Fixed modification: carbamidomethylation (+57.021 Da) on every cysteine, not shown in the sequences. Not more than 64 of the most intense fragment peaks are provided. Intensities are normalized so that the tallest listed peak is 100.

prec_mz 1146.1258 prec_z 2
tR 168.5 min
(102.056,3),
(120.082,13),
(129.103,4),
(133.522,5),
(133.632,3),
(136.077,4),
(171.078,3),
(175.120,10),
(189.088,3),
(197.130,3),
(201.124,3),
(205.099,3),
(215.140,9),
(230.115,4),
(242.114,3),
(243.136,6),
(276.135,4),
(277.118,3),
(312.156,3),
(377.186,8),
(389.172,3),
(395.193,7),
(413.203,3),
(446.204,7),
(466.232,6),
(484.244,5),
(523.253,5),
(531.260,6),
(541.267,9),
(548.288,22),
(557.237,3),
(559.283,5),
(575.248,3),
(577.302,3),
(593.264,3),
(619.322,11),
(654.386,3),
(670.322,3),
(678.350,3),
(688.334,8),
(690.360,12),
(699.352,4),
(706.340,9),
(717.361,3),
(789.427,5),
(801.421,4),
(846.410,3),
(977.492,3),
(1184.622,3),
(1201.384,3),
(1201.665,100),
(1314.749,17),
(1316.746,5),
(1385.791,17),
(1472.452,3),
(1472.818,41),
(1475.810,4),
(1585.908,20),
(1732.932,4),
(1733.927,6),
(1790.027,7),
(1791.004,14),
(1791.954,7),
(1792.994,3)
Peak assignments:
ion	m/z
y11	1201.665
y14	1472.818
y4	548.288
y15	1585.908
y12	1314.749
y13	1385.791
imm F	120.082
y6	690.360
y5	619.322
y1	175.120
b6-H2O	541.267
b7	706.340
a2	215.140
int. TAGF	377.186
b7-H2O	688.334
y17	1790.027
y4-NH3	531.260
b2	243.136
b6	559.283
b5-H2O	484.244
y7	789.427
b8-H2O	801.421
int. TAG	230.115
int. AGF	276.135
int. ST	189.088
a7	678.350
b3-H2O	312.156
b4-H2O	413.203
int. ST-H2O	171.078
y11-NH3	1184.622
int. FE	277.118
b10	977.492
int. GF	205.099
int. IS	201.124
a1	102.056
Best hit: EISTAGFISAIPTTLVAAPFER
Confidence in the match: 99%
Modifications: none; Explained intensity: 75%; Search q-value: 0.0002; Protein: Mitochondrial thiamine pyrophosphate carrier 1 (CRC1, Q5A967); Residues: 107-128; Order not fixed by the main ion series: E1-I2, S3-A5, P12-L15, P19-E21

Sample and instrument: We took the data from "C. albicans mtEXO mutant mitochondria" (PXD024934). Sample: Candida albicans. Sample conditions: material: isolated mitochondria; extract: FASP trypsin digest. Proteolysis was carried out with trypsin. Spectra were recorded on LTQ Orbitrap Elite using HCD fragmentation.